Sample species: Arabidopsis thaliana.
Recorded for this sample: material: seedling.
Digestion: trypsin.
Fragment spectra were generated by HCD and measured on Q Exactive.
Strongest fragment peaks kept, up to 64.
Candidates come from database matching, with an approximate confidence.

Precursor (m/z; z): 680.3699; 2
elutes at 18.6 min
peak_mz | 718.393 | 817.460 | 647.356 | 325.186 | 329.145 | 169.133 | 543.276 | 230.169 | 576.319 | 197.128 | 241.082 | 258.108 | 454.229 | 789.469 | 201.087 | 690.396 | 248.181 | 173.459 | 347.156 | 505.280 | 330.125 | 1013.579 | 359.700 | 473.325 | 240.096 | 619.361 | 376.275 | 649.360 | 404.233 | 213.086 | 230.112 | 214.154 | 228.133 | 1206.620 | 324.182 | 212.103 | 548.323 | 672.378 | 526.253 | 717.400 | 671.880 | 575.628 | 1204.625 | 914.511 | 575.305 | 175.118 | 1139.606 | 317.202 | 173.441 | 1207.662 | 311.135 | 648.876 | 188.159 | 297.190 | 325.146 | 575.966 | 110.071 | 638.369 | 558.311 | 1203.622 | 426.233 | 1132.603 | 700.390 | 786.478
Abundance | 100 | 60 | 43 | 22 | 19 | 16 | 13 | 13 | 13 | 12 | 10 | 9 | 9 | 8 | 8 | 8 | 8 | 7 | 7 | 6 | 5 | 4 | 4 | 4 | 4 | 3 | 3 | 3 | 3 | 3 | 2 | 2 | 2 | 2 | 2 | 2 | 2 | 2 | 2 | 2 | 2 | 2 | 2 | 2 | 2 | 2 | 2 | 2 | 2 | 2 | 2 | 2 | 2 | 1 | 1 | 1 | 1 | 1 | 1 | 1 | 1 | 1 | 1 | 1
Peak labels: {"int. VP-CO": 169.133, "int. VP": 197.128, "y2-H2O": 201.087, "int. VQ": 228.133, "int. QE-CO": 230.112, "whole tag": 230.169, "int. QE-H2O": 240.096, "int. QE": 258.108, "b1": 317.202, "int. PVQ": 325.186, "y3-H2O": 329.145, "y3-NH3": 330.125, "y3": 347.156, "b2": 404.233, "int. PVQE": 454.229, "b3": 505.280, "y5-NH3": 526.253, "y5": 543.276, "a4": 548.323, "b4-H2O": 558.311, "b4": 576.319, "a5": 619.361, "b5": 647.356, "a6": 690.396, "b6": 718.393, "a7": 789.469, "b7": 817.460, "b8": 914.511, "b9": 1013.579}
ID: (+229.16)-SSTAAAVPVQEA (99%)
PTMs: a TMT 6/10/11-plex tag on the N-terminus | Elemental formula: C55[13C]4H99N14[15N]O21 | Monoisotopic mass: 1358.7244 Da | Share of listed intensity explained: 82% | Cleavages seen: 9 of 11 | Stretches of unproven order: Q10-A12